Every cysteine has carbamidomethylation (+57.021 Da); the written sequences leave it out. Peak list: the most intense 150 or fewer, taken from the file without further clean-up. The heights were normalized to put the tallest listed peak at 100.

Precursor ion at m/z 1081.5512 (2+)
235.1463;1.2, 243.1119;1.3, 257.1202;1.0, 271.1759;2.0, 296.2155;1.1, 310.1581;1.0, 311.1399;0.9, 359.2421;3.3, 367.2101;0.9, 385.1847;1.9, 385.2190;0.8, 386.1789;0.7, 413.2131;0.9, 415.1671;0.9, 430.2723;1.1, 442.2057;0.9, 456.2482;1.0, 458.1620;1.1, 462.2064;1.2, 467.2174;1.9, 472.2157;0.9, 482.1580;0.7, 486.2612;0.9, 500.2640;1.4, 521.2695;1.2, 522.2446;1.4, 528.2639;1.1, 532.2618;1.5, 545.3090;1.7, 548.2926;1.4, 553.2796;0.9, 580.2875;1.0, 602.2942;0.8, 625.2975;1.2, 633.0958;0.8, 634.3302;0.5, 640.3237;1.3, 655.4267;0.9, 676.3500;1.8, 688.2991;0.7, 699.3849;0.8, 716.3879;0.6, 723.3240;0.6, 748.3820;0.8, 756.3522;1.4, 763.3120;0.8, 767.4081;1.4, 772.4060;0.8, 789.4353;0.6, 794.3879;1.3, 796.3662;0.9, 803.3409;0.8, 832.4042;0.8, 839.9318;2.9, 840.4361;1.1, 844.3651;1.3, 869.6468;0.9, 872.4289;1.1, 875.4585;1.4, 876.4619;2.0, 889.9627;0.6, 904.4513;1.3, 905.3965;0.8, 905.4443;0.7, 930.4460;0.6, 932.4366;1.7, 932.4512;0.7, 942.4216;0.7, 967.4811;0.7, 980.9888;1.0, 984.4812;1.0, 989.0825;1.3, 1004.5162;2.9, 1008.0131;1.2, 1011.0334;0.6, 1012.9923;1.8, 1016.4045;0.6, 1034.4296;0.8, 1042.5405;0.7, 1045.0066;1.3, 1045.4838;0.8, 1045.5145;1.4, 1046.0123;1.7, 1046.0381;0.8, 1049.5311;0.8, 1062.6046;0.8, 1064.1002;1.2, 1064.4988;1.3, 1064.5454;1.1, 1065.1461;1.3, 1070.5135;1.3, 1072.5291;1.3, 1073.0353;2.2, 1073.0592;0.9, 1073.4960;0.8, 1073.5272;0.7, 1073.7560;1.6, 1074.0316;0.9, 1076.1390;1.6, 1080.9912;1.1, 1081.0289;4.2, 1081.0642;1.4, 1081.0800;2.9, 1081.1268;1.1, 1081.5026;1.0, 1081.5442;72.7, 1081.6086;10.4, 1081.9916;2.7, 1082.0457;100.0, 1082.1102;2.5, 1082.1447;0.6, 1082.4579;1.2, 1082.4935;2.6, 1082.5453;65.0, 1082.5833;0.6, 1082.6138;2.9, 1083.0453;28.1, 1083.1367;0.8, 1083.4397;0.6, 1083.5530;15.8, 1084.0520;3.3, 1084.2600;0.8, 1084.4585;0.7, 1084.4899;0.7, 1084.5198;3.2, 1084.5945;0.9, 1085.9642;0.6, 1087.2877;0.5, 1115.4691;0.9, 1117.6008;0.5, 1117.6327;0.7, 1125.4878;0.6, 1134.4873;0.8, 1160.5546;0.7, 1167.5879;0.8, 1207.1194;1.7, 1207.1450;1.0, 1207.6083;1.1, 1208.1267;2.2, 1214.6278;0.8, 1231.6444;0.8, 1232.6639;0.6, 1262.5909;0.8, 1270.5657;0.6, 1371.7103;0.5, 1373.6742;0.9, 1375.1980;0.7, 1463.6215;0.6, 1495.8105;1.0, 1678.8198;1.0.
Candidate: AANQVFYHNLQSLMDAAIR
Probability: 0.99
Modifications: none; Elemental formula: C95H148N28O28S; Calculated monoisotopic mass: 2161.0739 Da; Mass error: +6.5 ppm; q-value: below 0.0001; Measured neutral mass: 2161.088 Da
Ion assignments:
y3 359.24
y4 430.27
y5 545.31
y6 676.35
y7 789.44
y8 876.46
y9 1004.52
y10 1117.60
y11 1231.64
y14 1678.82
y14²⁺ 839.93
y18²⁺ 1046.04
b3 257.12
b4 385.18
b7 794.39
b9 1045.48
b12 1373.67
y2-NH3 271.18
y7-NH3 772.41
y11-NH3 1214.63
b5-NH3 467.22
parent-H2O²⁺ 1072.53
parent-NH3²⁺ 1073.04
parent²⁺ 1081.54
internal ANQV 413.21
y14²⁺+i 840.44
parent²⁺+i 1082.05

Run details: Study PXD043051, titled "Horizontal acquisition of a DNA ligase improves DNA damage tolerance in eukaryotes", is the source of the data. Material from Adineta vaga was analysed. Sample details: material: whole animal soluble protein extract. Proteolysis: trypsin. Instrument for these spectra: timsTOF Pro.